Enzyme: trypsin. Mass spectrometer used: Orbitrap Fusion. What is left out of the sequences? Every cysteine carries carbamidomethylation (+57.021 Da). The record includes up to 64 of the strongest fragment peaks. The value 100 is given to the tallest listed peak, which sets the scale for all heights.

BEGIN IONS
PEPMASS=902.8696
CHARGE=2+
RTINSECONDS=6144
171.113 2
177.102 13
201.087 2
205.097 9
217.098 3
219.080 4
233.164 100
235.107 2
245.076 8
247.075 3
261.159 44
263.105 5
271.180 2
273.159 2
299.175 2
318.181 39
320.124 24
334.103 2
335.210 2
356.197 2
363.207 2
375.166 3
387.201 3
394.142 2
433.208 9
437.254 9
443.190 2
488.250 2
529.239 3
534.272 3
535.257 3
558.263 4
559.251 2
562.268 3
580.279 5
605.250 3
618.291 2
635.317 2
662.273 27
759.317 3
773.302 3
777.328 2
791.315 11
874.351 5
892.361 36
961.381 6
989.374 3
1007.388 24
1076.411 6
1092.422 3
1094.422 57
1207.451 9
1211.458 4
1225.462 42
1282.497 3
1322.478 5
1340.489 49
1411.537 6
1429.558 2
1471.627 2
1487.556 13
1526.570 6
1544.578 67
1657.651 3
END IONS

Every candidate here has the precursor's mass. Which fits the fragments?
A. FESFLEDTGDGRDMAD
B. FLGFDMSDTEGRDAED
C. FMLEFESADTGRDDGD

Option B: FLGFDMSDTEGRDAED.

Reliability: 99%
Identified fragments: 171.113 internal LG, 177.102 internal GF-CO, 201.087 internal AE, 205.097 internal GF, 219.080 internal MS, 233.164 a2, 245.076 y2-H2O, 247.075 internal DM, 261.159 b2, 318.181 b3, 320.124 internal GFD, 334.103 internal DMS, 394.142 internal FDM, 433.208 internal LGFD, 562.268 b5-H2O, 580.279 b5, 605.250 y5, 662.273 y6, 773.302 y7-H2O, 791.315 y7, 874.351 y8-H2O, 892.361 y8, 989.374 y9-H2O, 1007.388 y9, 1076.411 y10-H2O, 1094.422 y10, 1207.451 y11-H2O, 1225.462 y11, 1322.478 y12-H2O, 1340.489 y12, 1487.556 y13, 1526.570 y14-H2O, 1544.578 y14, 1657.651 y15